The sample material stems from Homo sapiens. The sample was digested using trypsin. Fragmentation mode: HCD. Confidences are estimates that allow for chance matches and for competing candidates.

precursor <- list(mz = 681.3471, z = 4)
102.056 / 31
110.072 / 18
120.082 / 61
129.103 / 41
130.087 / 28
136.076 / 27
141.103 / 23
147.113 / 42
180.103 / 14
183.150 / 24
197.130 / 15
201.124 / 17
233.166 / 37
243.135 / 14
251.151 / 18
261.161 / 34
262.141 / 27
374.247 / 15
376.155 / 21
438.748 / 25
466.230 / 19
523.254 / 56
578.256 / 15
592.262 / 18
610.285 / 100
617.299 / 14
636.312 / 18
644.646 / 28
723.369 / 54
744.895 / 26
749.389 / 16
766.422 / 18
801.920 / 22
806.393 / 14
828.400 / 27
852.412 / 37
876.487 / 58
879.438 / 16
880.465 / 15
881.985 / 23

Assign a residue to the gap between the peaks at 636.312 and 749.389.
The spacing comes out at 113.077. That corresponds to leucine or isoleucine (L/I), residue mass 113.084.

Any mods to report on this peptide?
Yes. Present: oxidation on M4.

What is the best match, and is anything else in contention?
IFLM[Oxidation]DLNEQNPRAQALEISGGFDK
Confidence: firm, 99%
Runners-up: none found

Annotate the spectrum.
147.11 y1+, 262.14 y2+, 466.23 y4+, 523.25 y5+, 610.29 y6+, 723.37 y7+, 852.41 y8+, 744.90 y14++, 801.92 y15++, 261.16 b2+, 374.25 b3+, 636.31 b5+, 749.39 b6+, 879.44 b15++, 129.10 y1-H2O+, 130.09 y1-NH3+, 233.17 a2+, 201.12 int. IS, 243.14 int. LE, 376.16 int. LM[Oxidation]D, 102.06 imm(E), 120.08 imm(F)